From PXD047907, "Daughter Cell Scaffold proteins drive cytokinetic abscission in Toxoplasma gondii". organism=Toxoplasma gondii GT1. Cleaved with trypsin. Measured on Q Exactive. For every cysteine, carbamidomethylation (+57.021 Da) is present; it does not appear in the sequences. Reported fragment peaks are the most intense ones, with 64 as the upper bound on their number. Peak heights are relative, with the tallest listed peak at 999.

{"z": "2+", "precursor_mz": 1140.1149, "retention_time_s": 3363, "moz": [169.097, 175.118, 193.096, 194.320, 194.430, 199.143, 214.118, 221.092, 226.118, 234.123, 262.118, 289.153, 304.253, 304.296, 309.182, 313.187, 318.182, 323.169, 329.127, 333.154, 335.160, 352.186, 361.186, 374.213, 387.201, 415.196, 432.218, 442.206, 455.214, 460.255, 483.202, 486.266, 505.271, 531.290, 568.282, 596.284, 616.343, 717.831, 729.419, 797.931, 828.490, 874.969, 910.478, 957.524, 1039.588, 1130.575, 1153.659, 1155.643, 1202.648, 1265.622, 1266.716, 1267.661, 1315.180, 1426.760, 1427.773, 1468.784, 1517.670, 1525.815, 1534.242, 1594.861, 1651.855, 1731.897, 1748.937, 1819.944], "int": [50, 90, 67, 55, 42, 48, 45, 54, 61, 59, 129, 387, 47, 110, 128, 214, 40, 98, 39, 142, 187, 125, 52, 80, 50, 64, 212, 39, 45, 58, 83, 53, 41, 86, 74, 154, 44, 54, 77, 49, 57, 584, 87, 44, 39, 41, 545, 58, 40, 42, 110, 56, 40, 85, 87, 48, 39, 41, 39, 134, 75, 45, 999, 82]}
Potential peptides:
  VVNFAPGPACLPVEVLLEAQR 0.99
Chemical formula: C103H167N27O29S; Precursor error: +0.4 ppm; Bond coverage: 14 of 20; Source protein: phosphoserine transaminase (TGGT1_218780, S7V1C2); Measured neutral mass: 2278.215 Da
Fragment matches: 175.118 y1 | 374.213 y3 | 616.343 y5 | 729.419 y6 | 828.490 y7 | 957.524 y8 | 1153.659 y10 | 1426.760 y12 | 1594.861 y14 | 797.931 y14^2 | 1651.855 y15 | 1748.937 y16 | 874.969 y16^2 | 1819.944 y17 | 910.478 y17^2 | 199.143 b2 | 313.187 b3 | 460.255 b4 | 531.290 b5 | 1039.588 y9-NH3 | 1731.897 y16-NH3 | 169.097 internal AP | 214.118 internal VN | 226.118 internal APG | 234.123 internal NF-CO | 262.118 internal NF | 323.169 internal APGP | 329.127 internal PAC | 333.154 internal NFA | 361.186 internal VNF | 483.202 internal PGPAC | 596.284 internal PGPACL | 1427.773 y12 M+1